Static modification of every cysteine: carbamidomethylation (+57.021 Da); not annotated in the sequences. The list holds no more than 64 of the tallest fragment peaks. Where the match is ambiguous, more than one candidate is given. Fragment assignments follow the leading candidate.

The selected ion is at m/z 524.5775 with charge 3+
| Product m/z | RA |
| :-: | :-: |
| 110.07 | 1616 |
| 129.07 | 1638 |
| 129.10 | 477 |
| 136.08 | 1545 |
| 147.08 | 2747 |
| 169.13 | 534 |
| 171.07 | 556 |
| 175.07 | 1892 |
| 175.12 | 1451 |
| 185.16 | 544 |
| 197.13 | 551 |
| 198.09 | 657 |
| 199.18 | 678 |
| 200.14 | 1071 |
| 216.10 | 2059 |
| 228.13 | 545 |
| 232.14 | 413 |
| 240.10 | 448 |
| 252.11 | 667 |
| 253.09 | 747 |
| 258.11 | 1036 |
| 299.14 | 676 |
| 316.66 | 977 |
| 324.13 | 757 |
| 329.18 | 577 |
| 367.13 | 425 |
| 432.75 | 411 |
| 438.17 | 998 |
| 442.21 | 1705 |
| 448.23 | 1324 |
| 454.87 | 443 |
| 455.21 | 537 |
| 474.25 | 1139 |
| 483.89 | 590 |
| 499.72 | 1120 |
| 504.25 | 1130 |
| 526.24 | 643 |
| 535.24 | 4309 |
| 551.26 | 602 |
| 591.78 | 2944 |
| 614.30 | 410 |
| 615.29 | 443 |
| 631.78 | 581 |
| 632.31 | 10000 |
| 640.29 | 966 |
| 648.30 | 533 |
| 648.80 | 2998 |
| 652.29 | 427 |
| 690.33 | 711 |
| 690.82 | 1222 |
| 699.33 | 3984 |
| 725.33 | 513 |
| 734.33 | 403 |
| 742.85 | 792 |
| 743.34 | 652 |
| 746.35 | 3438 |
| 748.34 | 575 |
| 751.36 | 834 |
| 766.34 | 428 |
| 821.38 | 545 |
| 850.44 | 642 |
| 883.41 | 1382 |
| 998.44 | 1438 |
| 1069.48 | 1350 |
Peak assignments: y_1 +R at 175.12, y_3 +SW at 448.23, y_5 +PS at 632.31, y_5^2 at 316.66, y_6 +N at 746.35, y_7 +H at 883.41, y_7^2 at 442.21, y_8 +D at 998.44, y_8^2 at 499.72, y_9 +A at 1069.48, y_9^2 at 535.24, y_10^2 +L at 591.78, y_11^2 +N at 648.80, y_12^2 +T at 699.33, y_13^2 +S at 742.85, b_2 +SS at 175.07, y_5-H2O at 614.30, y_5-NH3 at 615.29, y_9-H2O^2 at 526.24, y_11-NH3^2 at 640.29, y_12-H2O^2 at 690.33, y_12-NH3^2 at 690.82, y_13-NH3^2 at 734.33, b_3-H2O at 258.11, a_2 at 147.08, internal TN-H2O at 198.09, internal NL-CO at 200.14, internal TN at 216.10, internal NL at 228.13, internal HN at 252.11, internal DH at 253.09, internal ADH at 324.13, internal TNL at 329.18, internal DHN at 367.13, internal ADHN at 438.17, imm. H at 110.07
Proposed sequence: SSTNLADHNPSSWR [0.99]
Mods: none | Molecular formula: C65H98N22O24 | Monoisotopic mass: 1570.7124 Da | Mass error: -1.1 ppm | Share of listed intensity explained: 76% | Bond coverage: 11 of 13 | Species: Homo sapiens | Neutral mass: 1570.711 Da | Order not fixed by the main ion series: P10-S11, S12-W13

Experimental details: Sample species: Homo sapiens. Note that fragmentation was by HCD.